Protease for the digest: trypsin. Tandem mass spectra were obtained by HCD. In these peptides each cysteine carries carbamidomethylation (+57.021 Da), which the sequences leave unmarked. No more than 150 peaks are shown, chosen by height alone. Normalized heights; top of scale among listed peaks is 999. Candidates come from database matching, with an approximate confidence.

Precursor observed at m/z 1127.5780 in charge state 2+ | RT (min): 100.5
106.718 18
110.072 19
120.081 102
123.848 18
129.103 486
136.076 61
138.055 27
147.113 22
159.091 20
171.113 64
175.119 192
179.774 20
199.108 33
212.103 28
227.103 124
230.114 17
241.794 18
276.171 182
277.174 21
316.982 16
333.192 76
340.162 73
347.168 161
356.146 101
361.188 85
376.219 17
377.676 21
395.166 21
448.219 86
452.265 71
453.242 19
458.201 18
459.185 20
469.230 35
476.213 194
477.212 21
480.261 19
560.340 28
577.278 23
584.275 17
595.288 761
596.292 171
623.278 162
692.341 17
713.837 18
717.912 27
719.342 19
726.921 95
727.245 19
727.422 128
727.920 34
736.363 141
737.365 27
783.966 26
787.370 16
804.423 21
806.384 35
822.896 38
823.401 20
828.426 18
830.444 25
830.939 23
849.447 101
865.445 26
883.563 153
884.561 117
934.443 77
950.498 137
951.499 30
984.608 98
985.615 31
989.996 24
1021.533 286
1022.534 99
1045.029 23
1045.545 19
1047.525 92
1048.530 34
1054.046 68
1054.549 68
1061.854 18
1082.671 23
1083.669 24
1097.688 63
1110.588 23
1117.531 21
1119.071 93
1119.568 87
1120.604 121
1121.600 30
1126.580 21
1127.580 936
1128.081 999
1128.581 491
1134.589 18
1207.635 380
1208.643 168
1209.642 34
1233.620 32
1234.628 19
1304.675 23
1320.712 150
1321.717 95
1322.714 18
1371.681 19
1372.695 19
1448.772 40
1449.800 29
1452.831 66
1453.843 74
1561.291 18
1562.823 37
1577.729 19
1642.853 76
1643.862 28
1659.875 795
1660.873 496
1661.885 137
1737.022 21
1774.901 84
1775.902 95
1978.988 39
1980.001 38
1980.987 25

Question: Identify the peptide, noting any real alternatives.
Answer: FKGFDPNQLSVATLLFEGDR
Reliability: confident

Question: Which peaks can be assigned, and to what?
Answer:
1128.081,p++ M+1
1127.580,p++
1659.875,y15
595.288,b5
1660.873,y15 M+1
1128.581,p++ M+2
1207.635,y11
1021.533,y9
476.213,y4
175.119,y1
276.171,b2
596.292,b5 M+1
1208.643,y11 M+1
623.278,y5
347.168,y3
1320.712,y12
736.363,y6
950.498,y8
1661.885,y15 M+2
1120.604,y10
120.081,imm F
849.447,y7
1022.534,y9 M+1
1321.717,y12 M+1
1775.902,y16 M+1
1119.071,p-NH3++
1047.525,b9
1119.568,p-NH3++ M+1
448.219,internal KGFD
1774.901,y16
934.443,b8
1642.853,y15-NH3
333.192,b3
340.162,internal PNQ
452.265,a4
1054.046,y19++
1054.549,y19++ M+1
171.113,internal VA
1448.772,y13
1978.988,y18
1980.001,y18 M+1
1562.823,y14
806.384,b7
1209.642,y11 M+2
1048.530,b9 M+1
1233.620,b11
1121.600,y10 M+1
951.499,y8 M+1
212.103,internal PN
1643.862,y15-NH3 M+1
737.365,y6 M+1
830.444,y15++
989.996,y18++
1304.675,b12
577.278,b5-H2O
830.939,y15++ M+1
477.212,y4 M+1
1117.531,b10-NH3
277.174,b2 M+1
459.185,y4-NH3
1234.628,b11 M+1
480.261,b4
719.342,y6-NH3
1322.714,y12 M+2
458.201,y4-H2O
692.341,b6

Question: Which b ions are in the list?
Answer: b2, b3, b4, b5, b6, b7, b8, b9, b11 and b12.

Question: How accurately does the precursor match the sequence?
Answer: -0.7 ppm, based on a calculated m/z of 1127.5788.